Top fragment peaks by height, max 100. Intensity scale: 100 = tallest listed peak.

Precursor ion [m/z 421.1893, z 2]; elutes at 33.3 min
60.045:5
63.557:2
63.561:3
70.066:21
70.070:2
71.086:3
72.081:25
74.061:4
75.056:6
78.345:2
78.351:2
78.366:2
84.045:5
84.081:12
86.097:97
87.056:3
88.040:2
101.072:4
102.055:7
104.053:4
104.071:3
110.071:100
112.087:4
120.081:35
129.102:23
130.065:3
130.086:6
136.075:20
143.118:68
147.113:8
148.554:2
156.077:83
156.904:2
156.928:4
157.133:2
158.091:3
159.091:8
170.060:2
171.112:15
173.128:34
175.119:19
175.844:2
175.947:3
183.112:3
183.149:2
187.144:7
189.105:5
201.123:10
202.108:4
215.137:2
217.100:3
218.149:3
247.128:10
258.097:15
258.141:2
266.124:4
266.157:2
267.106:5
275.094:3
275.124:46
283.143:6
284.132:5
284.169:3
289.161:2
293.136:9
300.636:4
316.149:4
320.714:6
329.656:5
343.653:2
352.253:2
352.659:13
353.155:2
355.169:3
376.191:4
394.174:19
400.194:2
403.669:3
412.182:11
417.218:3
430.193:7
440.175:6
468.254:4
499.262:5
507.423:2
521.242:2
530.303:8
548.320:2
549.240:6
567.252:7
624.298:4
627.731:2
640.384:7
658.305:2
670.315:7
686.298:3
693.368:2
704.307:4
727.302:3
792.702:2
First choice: SILCCM[Oxidation]R, favoured
Matched peaks:
y1 175.119
b2 201.123
b4 417.218
y1-NH3 158.091
b2-H2O 183.112
a1 60.045
a2 173.128
precursor-H2O++ 412.182
Imm-L/I 86.097
Imm-M 104.053
Imm-R-NH3 112.087

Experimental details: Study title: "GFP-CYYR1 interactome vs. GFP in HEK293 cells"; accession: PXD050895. The sample comes from Homo sapiens. Conditions of this sample: strain: HEK293; material: cell lysate; extract: GFP-Trap affinity pull-down. Proteins were subjected to digestion with trypsin. MS/MS on Q Exactive HF-X, fragmentation by HCD.